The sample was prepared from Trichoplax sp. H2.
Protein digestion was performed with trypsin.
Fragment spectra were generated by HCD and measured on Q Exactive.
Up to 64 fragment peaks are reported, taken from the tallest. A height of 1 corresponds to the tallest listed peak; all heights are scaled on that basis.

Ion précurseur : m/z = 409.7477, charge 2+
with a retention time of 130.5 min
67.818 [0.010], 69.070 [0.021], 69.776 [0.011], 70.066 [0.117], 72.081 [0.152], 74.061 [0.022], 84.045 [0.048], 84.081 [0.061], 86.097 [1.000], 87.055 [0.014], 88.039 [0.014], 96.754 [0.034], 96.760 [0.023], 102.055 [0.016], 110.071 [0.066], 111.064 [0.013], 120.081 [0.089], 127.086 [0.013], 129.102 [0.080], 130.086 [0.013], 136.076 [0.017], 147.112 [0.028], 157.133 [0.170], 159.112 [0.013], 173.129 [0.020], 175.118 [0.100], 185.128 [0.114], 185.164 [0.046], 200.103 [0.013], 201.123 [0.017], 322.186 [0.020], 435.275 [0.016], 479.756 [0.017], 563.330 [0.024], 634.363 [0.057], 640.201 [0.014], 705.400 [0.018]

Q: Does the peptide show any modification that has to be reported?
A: No, nothing to report.

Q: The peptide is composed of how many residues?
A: Peptide length = 7 residues.

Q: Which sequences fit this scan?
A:
* IAAQLFR	99%

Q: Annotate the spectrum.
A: 175.118: y1+; 322.186: y2+; 435.275: y3+; 563.330: y4+; 634.363: y5+; 705.400: y6+; 185.128: b2+; 157.133: a2+; 200.103: AQ internal; 84.045: imm(Q-NH3); 86.097: imm(L/I); 120.081: imm(F)

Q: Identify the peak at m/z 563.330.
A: m/z 563.330 = y4+; the last 4 residues (QLFR), charge 1+.

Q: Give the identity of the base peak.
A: The m/z 86.097 peak is imm(L/I), meaning the immonium ion of leucine or isoleucine.